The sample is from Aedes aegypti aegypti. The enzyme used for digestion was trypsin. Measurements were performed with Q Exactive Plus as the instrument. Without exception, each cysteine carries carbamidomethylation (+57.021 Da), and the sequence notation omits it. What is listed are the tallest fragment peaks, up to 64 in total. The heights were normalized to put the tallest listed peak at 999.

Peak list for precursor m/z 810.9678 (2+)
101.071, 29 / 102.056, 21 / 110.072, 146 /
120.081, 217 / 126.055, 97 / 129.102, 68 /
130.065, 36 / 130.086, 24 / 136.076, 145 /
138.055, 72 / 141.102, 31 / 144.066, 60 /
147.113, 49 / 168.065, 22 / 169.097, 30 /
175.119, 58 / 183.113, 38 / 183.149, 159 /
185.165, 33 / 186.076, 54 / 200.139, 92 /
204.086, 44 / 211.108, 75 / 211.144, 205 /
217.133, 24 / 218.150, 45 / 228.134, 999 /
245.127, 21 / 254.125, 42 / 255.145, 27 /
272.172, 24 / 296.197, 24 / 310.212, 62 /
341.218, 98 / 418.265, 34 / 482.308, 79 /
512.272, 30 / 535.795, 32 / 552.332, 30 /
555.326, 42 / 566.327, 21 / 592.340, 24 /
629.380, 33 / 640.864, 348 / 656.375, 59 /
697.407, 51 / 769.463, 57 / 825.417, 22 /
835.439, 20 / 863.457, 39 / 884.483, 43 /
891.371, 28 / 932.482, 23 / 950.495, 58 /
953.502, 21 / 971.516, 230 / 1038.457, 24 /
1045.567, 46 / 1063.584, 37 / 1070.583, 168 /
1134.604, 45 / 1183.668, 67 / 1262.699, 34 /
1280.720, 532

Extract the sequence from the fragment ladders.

With m/z 810.9678 and charge 2+, the precursor has a neutral mass of 1619.921 Da.

y fragments, read from the C-terminus, starting with one water and one proton (19.018):
y1 147.113: +128.095 = K
y2 218.150: +71.037 = A
y4 418.265: +200.115 = a gap that may be L/I + S, or T + V (this step gives no order)
y5 555.326: +137.061 = H
y6 656.375: +101.049 = T
y7 769.463: +113.088 = L/I
y8 884.483: +115.020 = D
y9 971.516: +87.033 = S
y10 1070.583: +99.067 = V
y11 1183.668: +113.085 = L/I
y12 1280.720: +97.052 = P
Last y ion to MH+: 340.21 = unidentified residues

The b series is read from the N-terminus and starts from a proton (1.007):
b2 228.134: +227.127 = a gap that may be A + R, or L/I + N, or Q + V (this step gives no order)
b3 341.218: +113.084 = L/I

What the steps support is [227.127 Da]LPLVSDLTH[200.115 Da]AK; they leave the rest open. I and L are not distinguished.

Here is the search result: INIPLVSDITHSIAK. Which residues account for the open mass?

The gap of 227.127 is IN, calculated 227.127.
The gap of 200.115 is SI, calculated 200.116.
Whole peptide: calculated 1619.925 Da, measured 1619.921.

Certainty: 99%
Peak identities:
  110.072 Imm-H
  129.102 y1-H2O
  130.086 y1-NH3
  147.113 y1
  183.149 internal IP-CO
  200.139 a2
  211.108 b2-NH3
  211.144 internal IP
  218.150 y2
  228.134 b2
  310.212 internal PLV
  341.218 b3
  418.265 y4
  512.272 internal PLVSD
  535.795 y10(2+)
  555.326 y5
  592.340 y11(2+)
  640.864 y12(2+)
  656.375 y6
  697.407 y13(2+)
  769.463 y7
  884.483 y8
  953.502 y9-H2O
  971.516 y9
  1070.583 y10
  1183.668 y11
  1262.699 y12-H2O
  1280.720 y12